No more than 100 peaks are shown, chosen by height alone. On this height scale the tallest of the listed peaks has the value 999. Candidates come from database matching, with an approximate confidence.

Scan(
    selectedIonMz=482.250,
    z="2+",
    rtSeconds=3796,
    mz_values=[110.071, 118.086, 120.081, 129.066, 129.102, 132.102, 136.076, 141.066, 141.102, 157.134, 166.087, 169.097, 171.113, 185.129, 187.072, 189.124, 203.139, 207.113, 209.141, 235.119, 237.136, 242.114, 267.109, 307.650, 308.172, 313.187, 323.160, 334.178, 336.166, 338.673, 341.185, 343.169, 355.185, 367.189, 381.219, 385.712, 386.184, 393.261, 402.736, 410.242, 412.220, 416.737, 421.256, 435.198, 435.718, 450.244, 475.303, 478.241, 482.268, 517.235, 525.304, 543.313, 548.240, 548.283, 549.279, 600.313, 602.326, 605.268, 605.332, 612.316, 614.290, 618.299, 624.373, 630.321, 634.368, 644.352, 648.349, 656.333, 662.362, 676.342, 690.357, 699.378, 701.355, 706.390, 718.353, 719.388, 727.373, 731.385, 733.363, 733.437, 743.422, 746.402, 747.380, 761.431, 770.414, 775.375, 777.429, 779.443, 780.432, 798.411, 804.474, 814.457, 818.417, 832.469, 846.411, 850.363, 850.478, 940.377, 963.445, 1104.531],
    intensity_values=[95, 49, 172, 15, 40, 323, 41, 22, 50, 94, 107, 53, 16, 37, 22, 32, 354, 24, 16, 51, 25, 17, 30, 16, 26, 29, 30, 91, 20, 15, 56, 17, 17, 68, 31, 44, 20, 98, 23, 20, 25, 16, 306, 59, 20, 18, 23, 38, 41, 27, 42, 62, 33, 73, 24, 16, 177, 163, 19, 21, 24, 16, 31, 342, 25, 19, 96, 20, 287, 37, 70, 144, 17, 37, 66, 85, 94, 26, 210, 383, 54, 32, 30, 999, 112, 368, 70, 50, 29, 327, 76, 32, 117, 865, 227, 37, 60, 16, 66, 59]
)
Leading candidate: GERSSLPAF
P(correct): 90%
Modifications: none
Molecular formula: C42H66N12O14
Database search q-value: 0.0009
Protein match: Hematopoietic cell signal transducer (HCST, Q9UBK5)
Protein positions: 23-31
Protein's organism: Homo sapiens
Neutral mass: 962.485 Da
Peaks accounted for: 630.321 = b6+, 798.411 = b8+, 602.326 = a6+, 120.081 = imm. F, 699.378 = a7+, 770.414 = a8+, 166.087 = y1+, 727.373 = b7+, 334.178 = y3+, 777.429 = y7+, 517.235 = b5+, 187.072 = b2+, 612.316 = b6-H2O+, 355.185 = b7-H2O++, 343.169 = b3+
Further peaks fit a co-eluting peptide: LAVHPSGVAL [z=2] - 132.102 = y1+, 185.129 = b2+, 203.139 = y2+, 421.256 = b4+, 543.313 = y6+, 662.362 = b7+, 761.431 = b8+, 779.443 = y8+, 832.469 = b9+, 850.478 = y9+

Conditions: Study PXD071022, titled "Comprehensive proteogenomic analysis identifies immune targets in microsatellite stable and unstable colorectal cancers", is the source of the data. Biological source: Homo sapiens. Recorded for this sample: material: primary tumor tissue (large intestine); clinical group: colorectal adenocarcinoma; extract: HLA class I peptides (W6/32 immunoprecipitation). No protease step here; the peptides were measured undigested. Instrument: Orbitrap Ascend.